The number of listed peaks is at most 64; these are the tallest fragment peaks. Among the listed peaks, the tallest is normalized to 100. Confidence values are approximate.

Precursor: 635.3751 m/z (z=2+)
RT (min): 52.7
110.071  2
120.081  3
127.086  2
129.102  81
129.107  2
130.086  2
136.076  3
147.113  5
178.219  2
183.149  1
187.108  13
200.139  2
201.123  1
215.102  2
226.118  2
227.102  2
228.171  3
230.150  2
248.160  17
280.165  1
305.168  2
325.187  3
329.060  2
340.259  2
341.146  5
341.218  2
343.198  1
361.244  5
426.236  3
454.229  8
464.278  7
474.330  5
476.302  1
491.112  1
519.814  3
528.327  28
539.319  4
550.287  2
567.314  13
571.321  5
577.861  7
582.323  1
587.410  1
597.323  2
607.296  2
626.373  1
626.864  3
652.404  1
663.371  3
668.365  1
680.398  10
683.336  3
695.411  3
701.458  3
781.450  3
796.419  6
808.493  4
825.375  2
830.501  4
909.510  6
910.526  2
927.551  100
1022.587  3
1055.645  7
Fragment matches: 129.10 [y1-H2O], 130.09 [y1-NH3], 147.11 [y1], 187.11 [a2], 215.10 [b2], 227.10 [int PE], 228.17 [int VK], 230.15 [y2-H2O], 248.16 [y2], 325.19 [b3-H2O], 340.26 [int ILI], 341.15 [int PEN], 341.22 [int NIL], 343.20 [b3], 361.24 [y3], 454.23 [int PENI], 464.28 [y8 2+], 474.33 [y4], 519.81 [y9-NH3 2+], 528.33 [y9 2+], 567.31 [int PENIL], 577.86 [y10 2+], 587.41 [y5], 626.37 [prec-H2O 2+], 626.86 [prec-NH3 2+], 680.40 [int PENILI], 683.34 [b6], 701.46 [y6], 796.42 [b7], 830.50 [y7], 909.51 [b8], 910.53 [y8-NH3], 927.55 [y8], 1022.59 [b9], 1055.65 [y9]
Peptide matches:
  DVKPENILITK (99%)
Elemental formula: C57H100N14O18; Precursor error: +1.3 ppm; Intensity explained: 85%; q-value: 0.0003; From protein: Cyclin-dependent kinase-like 1 (CDKL1, Q00532); Position in protein: 126-136; Organism: Homo sapiens; Residues whose order the peaks leave open: none

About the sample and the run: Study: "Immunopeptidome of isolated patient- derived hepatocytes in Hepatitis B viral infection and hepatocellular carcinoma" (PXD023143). The analysed material came from Homo sapiens. Sample conditions: extract: HLA-I bound peptides (immunoprecipitation). Measurement was carried out with no protease digestion. MS2 spectra: HCD, acquired on Orbitrap Fusion Lumos.